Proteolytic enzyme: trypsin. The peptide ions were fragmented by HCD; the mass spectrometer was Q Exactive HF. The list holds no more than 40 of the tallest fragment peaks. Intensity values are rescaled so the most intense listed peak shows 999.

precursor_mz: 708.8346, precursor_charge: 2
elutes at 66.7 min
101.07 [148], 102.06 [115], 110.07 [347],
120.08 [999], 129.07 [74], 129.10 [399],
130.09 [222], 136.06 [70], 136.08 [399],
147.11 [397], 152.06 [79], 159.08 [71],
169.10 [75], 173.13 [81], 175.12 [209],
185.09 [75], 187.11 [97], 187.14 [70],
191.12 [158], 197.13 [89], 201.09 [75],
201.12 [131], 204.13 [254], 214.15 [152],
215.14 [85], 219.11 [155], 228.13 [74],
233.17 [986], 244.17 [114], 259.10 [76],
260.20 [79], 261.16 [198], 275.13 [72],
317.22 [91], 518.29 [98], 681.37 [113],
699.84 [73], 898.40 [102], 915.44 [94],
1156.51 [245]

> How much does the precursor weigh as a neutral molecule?
Take the m/z, subtract 1.00728, multiply what remains by 2, and you get 1415.655 Da.

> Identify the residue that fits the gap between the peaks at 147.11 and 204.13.
A residue mass of 57.02, that of glycine (G), matches the observed gap of 57.02.

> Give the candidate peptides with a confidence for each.
FISGNGC(+57.02)YSNIGK
Confidence: 99%

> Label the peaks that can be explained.
imm F	120.08
y_1-H2O	129.10
y_1-NH3	130.09
imm Y	136.08
y_1	147.11
int. IS-CO	173.13
y_2-NH3	187.11
int. IS	201.12
y_2	204.13
int. NI	228.13
a_2	233.17
int. SGN	259.10
b_2	261.16
y_3	317.22
y_5	518.29
y_8	898.40
y_11	1156.51